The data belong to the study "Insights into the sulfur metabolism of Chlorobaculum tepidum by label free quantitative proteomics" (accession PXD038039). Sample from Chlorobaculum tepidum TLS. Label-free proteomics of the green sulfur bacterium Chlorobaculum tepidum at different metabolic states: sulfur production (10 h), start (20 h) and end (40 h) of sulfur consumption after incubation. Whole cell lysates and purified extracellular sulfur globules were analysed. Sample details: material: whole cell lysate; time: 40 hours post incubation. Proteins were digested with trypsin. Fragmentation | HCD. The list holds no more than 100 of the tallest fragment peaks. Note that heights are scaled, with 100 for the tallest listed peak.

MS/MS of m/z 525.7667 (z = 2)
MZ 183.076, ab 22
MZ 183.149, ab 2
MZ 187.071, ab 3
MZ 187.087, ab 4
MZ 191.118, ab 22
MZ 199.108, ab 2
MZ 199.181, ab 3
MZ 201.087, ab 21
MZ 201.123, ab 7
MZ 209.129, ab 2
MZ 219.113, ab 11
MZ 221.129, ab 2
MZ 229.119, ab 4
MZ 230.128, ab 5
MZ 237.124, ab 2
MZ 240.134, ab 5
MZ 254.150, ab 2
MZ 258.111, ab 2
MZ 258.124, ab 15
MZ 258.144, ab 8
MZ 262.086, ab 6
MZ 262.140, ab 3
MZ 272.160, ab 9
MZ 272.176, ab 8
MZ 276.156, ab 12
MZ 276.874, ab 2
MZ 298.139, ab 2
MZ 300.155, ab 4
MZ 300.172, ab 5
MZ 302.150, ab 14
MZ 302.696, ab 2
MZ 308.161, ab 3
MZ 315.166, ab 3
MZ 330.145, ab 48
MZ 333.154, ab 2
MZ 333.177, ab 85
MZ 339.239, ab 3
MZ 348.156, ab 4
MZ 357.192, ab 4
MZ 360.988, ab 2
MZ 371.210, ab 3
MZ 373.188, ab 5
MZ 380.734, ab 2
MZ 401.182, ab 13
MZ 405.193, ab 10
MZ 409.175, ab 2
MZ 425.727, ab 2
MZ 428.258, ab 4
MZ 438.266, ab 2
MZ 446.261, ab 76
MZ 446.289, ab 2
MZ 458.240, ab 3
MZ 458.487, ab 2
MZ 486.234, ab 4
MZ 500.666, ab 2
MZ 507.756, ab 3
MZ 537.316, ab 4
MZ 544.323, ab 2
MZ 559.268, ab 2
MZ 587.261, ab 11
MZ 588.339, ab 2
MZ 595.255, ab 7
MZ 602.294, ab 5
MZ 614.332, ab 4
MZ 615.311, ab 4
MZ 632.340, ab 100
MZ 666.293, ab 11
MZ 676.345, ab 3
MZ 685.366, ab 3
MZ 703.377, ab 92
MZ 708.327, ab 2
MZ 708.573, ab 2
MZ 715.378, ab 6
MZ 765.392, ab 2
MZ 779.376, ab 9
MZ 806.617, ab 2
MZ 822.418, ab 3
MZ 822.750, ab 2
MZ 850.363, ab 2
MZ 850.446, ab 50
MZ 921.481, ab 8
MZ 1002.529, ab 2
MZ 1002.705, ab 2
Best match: EAFAWLGEK
Reliability: 0.99
Theoretical neutral mass: 1049.5182 Da
Precursor error: +0.6 ppm
Share of listed intensity explained: 79%
Cleavages seen: 7 of 8
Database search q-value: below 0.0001
Precursor neutral mass: 1049.519 Da
Peak annotations:
  183.076 b2-H2O
  187.071 GE internal
  191.118 AF-CO internal
  201.087 b2
  219.113 AF internal
  230.128 AW-CO internal
  258.124 AW internal
  258.144 y2-H2O
  272.176 WL-CO internal
  276.156 y2
  300.155 LGE internal
  300.172 WL internal
  308.161 y5-NH3^2
  315.166 y3-H2O
  330.145 b3-H2O
  333.177 y3
  348.156 b3
  357.192 WLG internal
  371.210 AWL internal
  401.182 b4-H2O
  405.193 FAW internal
  425.727 y7^2
  446.261 y4
  486.234 WLGE internal
  587.261 b5-H2O
  614.332 y5-H2O
  615.311 y5-NH3
  632.340 y5
  685.366 y6-H2O
  703.377 y6
  850.446 y7
  921.481 y8
Looks chimeric with: TGLLAWM(+15.99)DK (2+, m/z 525.77): y2 262.140, b3 272.160, y3 409.175, y4 595.255, y5 666.293, y6 779.376